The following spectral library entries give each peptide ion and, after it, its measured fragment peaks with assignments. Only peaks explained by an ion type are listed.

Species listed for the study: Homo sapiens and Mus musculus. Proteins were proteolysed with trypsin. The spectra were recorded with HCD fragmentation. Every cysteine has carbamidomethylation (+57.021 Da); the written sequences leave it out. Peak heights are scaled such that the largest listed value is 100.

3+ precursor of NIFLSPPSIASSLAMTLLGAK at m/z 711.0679
104.053 : 11 <imm. M>, 120.081 : 83 <imm. F>, 129.103 : 16 <y1-H2O>, 147.113 : 17 <y1>, 200.140 : 100 <a2>
201.124 : 16 <y2-NH3>, 228.135 : 55 <b2>, 258.145 : 18 <y3-NH3>, 275.171 : 15 <y3>, 375.204 : 38 <b3>
388.258 : 18 <y4>, 575.318 : 12 <b5>, 602.391 : 12 <y6>, 733.431 : 25 <y7>, 778.941 : 25 <y16(2+)>
804.469 : 31 <y8>, 917.546 : 9 <y9>, 1091.629 : 14 <y11>
Est. probability: 0.99

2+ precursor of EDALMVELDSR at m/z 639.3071
102.055 : 28 <a1>, 104.053 : 24 <imm. M>, 175.119 : 28 <y1>, 215.139 : 13 <EL-CO internal>, 217.082 : 13 <a2>
227.066 : 15 <b2-H2O>, 243.134 : 12 <EL internal>, 245.076 : 48 <b2>, 245.129 : 11 <y2-NH3>, 262.150 : 85 <y2>
298.104 : 24 <b3-H2O>, 316.114 : 68 <b3>, 411.184 : 32 <b4-H2O>, 429.197 : 12 <b4>, 490.263 : 23 <y4>
619.301 : 69 <y5>, 718.375 : 76 <y6>, 849.414 : 100 <y7>, 962.501 : 29 <y8>, 1016.496 : 14 <y9-NH3>
1033.527 : 14 <y9>
Est. probability: 0.99